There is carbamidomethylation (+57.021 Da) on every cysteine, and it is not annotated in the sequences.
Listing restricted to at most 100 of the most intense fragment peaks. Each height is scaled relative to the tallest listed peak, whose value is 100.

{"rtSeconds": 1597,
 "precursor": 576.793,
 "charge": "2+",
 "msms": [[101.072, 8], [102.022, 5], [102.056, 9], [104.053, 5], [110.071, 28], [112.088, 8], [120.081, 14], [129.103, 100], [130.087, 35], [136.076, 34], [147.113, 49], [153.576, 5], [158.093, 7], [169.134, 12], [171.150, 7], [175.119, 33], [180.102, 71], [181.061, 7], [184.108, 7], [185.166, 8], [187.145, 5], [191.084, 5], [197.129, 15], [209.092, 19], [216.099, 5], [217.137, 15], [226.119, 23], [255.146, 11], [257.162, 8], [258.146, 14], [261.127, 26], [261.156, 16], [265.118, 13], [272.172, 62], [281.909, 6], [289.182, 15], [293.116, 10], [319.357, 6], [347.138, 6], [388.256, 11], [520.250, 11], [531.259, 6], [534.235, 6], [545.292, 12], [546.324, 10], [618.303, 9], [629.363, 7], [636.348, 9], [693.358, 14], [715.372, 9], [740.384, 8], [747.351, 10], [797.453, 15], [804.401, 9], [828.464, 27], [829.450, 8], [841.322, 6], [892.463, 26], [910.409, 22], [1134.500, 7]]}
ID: IM(+15.99)AQM(+15.99)SALQK
ID confidence: 0.99
Next best: none found
Molecular formula: C47H85N13O16S2
Calculated mass: 1151.5679 Da
Bonds covered: 6 of 9
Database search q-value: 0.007
Source protein: E3 ubiquitin-protein ligase UBR1 (UBR1, Q8IWV7)
Order not fixed by the main ion series: A3-Q4, S6-A7, L8-Q9
Fragment ions:
| m/z | ion |
|---|---|
| 101.072 | immonium Q |
| 104.053 | immonium M |
| 129.103 | y1-H2O |
| 130.087 | y1-NH3 |
| 147.113 | y1 |
| 197.129 | b2-CH4SO |
| 257.162 | y2-H2O |
| 258.146 | y2-NH3 |
| 261.127 | b2 |
| 347.138 | int M(+15.99)AQ |
| 388.256 | y3 |
| 520.250 | y9^2+ |
| 546.324 | y5 |
| 629.363 | y6-CH4SO |
| 693.358 | y6 |
| 804.401 | y7-NH3 |
| 828.464 | y8-CH4SO |
| 892.463 | y8 |

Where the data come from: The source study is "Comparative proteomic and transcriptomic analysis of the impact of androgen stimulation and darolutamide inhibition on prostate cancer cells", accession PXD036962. The specimen is from Homo sapiens. Androgen-sensitive VCaP prostate cancer cells were stimulated with the synthetic androgen R1881 and treated with the AR antagonist darolutamide, and profiled by label-free proteomics at two time points. The study compares protein responses with transcript responses to androgen stimulation and AR inhibition. Peptides were produced with trypsin as the protease. Fragmentation was carried out by HCD, with Q Exactive Plus as the instrument.